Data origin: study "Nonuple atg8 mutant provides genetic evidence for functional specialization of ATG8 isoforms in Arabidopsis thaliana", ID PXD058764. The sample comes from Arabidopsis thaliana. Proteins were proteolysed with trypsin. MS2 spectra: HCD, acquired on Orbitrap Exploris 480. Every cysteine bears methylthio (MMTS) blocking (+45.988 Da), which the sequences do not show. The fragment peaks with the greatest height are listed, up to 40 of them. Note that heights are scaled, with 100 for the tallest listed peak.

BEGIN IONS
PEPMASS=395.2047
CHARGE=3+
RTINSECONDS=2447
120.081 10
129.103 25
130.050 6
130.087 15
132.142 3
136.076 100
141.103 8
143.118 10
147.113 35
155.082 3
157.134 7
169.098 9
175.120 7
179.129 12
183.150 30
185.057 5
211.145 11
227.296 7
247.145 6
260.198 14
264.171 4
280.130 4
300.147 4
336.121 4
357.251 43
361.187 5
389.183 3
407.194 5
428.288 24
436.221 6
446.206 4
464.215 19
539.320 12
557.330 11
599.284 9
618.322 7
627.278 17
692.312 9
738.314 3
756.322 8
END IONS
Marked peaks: 147.113 y1, 260.198 y2, 357.251 y3, 179.129 y3 2+, 428.288 y4, 557.330 y5, 407.194 b3, 464.215 b4, 627.278 b5, 756.322 b6, 129.103 y1-H2O, 130.087 y1-NH3, 539.320 y5-H2O, 389.183 b3-H2O, 446.206 b4-H2O, 738.314 b6-H2O, 264.171 a2, 436.221 a4, 599.284 a5, 141.103 internal AP-CO, 169.098 internal AP, 183.150 internal PI-CO, 211.145 internal PI, 336.121 internal YDG, 136.076 imm(Y)
Ranked matches:
- KYDGYEAPIK: 99%
PTMs: none
Formula: C55H82N12O17
Intensity explained: 82%
Cleavages seen: 7 of 9
Precursor neutral mass: 1182.592 Da
Residues whose order the peaks leave open: K1-D3